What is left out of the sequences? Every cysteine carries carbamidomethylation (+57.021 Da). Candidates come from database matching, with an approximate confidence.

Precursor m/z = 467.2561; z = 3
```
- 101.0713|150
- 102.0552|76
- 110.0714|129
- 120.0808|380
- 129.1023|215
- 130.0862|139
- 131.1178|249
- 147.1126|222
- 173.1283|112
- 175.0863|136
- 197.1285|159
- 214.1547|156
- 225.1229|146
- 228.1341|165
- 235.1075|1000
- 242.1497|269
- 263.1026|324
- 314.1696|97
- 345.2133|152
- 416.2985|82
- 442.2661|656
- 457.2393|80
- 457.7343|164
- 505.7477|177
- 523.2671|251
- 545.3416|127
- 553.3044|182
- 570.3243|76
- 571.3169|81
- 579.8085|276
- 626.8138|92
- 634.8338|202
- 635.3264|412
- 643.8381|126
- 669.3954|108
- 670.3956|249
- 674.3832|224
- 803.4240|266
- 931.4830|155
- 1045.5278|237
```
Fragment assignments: {"y1": 147.1126, "y3": 416.2985, "y4": 545.3416, "y5": 674.3832, "y6": 803.4240, "y7": 931.4830, "y8": 1045.5278, "y8++": 523.2671, "y9++": 579.8085, "y10++": 643.8381, "b2": 242.1497, "y1-H2O": 129.1023, "y1-NH3": 130.0862, "y7-H2O++": 457.2393, "y7-NH3++": 457.7343, "y10-H2O++": 634.8338, "y10-NH3++": 635.3264, "b2-NH3": 225.1229, "a2": 214.1547, "internal-IN": 228.1341, "immonium Q": 101.0713, "immonium E": 102.0552}
Suggested sequence: IQINQEEERLK 99%
Modifications: none
Share of listed intensity explained: 49%
Cleavages seen: 9 of 10
Protein: RNA-binding protein 34 (RBM34, P42696)
Order taken from the database: R9-L10

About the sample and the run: Source organism: Homo sapiens. The sample: method: Q Exactive, LC-MS/MS. Digestion protease: trypsin. Fragmentation | HCD.